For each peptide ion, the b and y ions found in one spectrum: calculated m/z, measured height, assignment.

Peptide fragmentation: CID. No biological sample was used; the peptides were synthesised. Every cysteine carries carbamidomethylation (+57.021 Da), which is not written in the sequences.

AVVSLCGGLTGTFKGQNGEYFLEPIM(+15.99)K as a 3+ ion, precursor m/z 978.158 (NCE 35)
294.148 2 y2
357.213 3 b4
373.709 3 y6(2+)
407.232 2 y3
447.244 3 y7(2+)
470.297 8 b5
504.285 57 y4
528.775 4 y8(2+)
593.297 3 y9(2+)
621.807 3 y10(2+)
630.328 11 b6
633.328 20 y5
687.349 5 b7
696.371 3 b14(2+)
724.882 3 b15(2+)
742.858 4 y12(2+)
744.371 9 b8
746.412 29 y6
771.369 12 y13(2+)
788.911 9 b16(2+)
835.416 27 y14(2+)
845.933 10 b17(2+)
857.455 20 b9
893.480 49 y7
908.951 35 y15(2+)
938.965 29 b19(2+)
958.503 38 b10
959.474 49 y16(2+)
987.985 13 y17(2+)
1015.524 5 b11
1020.496 20 b20(2+)
1038.509 60 y18(2+)
1056.543 34 y8
1094.031 27 b21(2+)
1095.051 31 y19(2+)
1116.572 16 b12
1123.562 23 y20(2+)
1150.573 36 b22(2+)
1152.073 47 y21(2+)
1185.586 16 y9
1215.094 27 b23(2+)
1232.088 100 y22(2+)
1242.608 21 y10
1263.640 12 b13
1288.630 27 y23(2+)
1320.162 4 b25(2+)
1332.146 13 y24(2+)
1356.650 9 y11
1381.680 21 y25(2+)
1391.735 8 b14
1393.680 12 b26(2+)
1448.757 2 b15
1484.709 2 y12
1541.730 8 y13
1576.815 2 b16
1816.894 1 y15

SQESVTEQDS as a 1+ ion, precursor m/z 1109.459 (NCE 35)
349.135 3 y3
478.178 3 y4
531.241 8 b5
579.226 28 y5
632.289 9 b6
678.294 8 y6
761.331 25 b7
765.326 11 y7
889.390 35 b8
894.369 10 y8
1004.417 100 b9
1022.427 2 y9

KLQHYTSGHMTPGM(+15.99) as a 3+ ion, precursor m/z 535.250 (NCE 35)
166.053 10 y1
223.075 9 y2
320.127 65 y3
335.687 6 b5(2+)
386.211 11 b6(2+)
421.175 6 y4
429.727 2 b7(2+)
467.691 1 y9(2+)
507.304 9 b4
549.223 1 y10(2+)
592.287 18 b10(2+)
617.753 3 y11(2+)
642.811 100 b11(2+)
670.367 5 b5
681.782 1 y12(2+)
689.275 2 y6
691.338 5 b12(2+)
719.848 72 b13(2+)
738.324 14 y13(2+)
746.296 2 y7
833.328 6 y8
934.376 5 y9

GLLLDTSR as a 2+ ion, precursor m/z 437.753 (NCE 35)
171.113 18 b2
175.119 1 y1
239.616 16 y4(2+)
262.151 5 y2
284.197 52 b3
352.701 67 y6(2+)
363.199 13 y3
397.281 41 b4
409.243 1 y7(2+)
478.226 87 y4
512.308 9 b5
591.310 100 y5
613.356 4 b6
700.388 2 b7
704.394 61 y6

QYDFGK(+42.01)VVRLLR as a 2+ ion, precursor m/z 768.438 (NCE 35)
401.287 2 y3
491.830 1 y8(2+)
557.388 1 y4
565.364 100 y9(2+)
611.246 2 b5
622.877 7 y10(2+)
681.382 1 b11(2+)
704.409 2 y11(2+)
755.525 1 y6
1129.720 1 y9
1135.589 1 b9
1248.674 1 b10
1361.758 8 b11

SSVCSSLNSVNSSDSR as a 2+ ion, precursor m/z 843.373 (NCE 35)
262.151 9 y2
274.140 1 b3
377.178 10 y3
434.170 5 b4
464.210 13 y4
521.202 3 b5
551.242 36 y5
608.234 4 b6
626.792 2 y12(2+)
665.285 100 y6
706.807 30 y13(2+)
721.319 11 b7
764.353 30 y7
799.857 9 y15(2+)
835.361 49 b8
851.385 44 y8
922.393 10 b9
965.428 74 y9
1021.462 18 b10
1078.512 30 y10
1135.505 15 b11
1165.544 25 y11
1222.537 9 b12
1252.576 26 y12
1309.569 4 b13
1412.607 9 y13
1424.596 14 b14
1511.675 4 y14

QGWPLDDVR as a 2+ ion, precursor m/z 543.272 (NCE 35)
175.119 24 y1
186.087 3 b2
274.187 42 y2
309.166 1 y5(2+)
357.693 75 y6(2+)
372.167 35 b3
389.214 11 y3
450.732 19 y7(2+)
469.219 6 b4
479.243 4 y8(2+)
504.241 27 y4
582.303 3 b5
617.325 15 y5
697.330 4 b6
714.378 100 y6
812.357 14 b7
900.457 6 y7
911.426 12 b8
957.479 1 y8

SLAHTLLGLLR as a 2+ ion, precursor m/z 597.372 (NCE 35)
175.119 2 y1
201.123 6 b2
272.160 3 b3
288.203 5 y2
401.287 6 y3
409.219 20 b4
458.309 46 y4
461.795 57 y8(2+)
497.314 56 y9(2+)
510.267 19 b5
553.856 5 y10(2+)
571.393 42 y5
623.351 13 b6
684.477 55 y6
736.435 17 b7
785.524 100 y7
793.457 4 b8
906.541 7 b9
922.583 23 y8
993.620 14 y9
1019.625 5 b10